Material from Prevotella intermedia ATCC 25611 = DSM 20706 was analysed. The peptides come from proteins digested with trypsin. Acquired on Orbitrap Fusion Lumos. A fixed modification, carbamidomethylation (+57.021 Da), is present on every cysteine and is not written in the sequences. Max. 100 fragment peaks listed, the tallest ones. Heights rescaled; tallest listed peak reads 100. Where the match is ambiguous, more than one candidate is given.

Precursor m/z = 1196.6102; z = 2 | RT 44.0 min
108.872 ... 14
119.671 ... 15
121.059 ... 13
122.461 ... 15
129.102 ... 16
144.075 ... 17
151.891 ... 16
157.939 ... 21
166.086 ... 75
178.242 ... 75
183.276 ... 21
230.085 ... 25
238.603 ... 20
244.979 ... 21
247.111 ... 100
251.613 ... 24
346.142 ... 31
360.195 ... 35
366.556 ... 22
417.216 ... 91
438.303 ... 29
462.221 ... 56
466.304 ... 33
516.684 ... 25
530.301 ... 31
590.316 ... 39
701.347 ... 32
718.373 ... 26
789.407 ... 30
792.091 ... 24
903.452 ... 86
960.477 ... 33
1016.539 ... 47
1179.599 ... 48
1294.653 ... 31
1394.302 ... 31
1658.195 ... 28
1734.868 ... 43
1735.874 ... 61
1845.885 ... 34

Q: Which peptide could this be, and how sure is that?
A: VM[Oxidation]LGIQGGDVLNYINAQKEEGK (confidence 0.99)

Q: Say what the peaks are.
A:
| m/z | ion |
|---|---|
| 129.10 | y1-H2O |
| 247.11 | b2 |
| 360.20 | b3 |
| 417.22 | b4 |
| 462.22 | y4 |
| 466.30 | b5-CH4SO |
| 530.30 | b5 |
| 590.32 | y5 |
| 701.35 | y6-NH3 |
| 718.37 | y6 |
| 789.41 | y7 |
| 903.45 | y8 |
| 1016.54 | y9 |
| 1179.60 | y10 |
| 1734.87 | y16 |
| 1735.87 | y16 isotope |
| 1845.89 | y17-NH3 |

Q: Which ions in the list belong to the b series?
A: b2, b3, b4 and b5.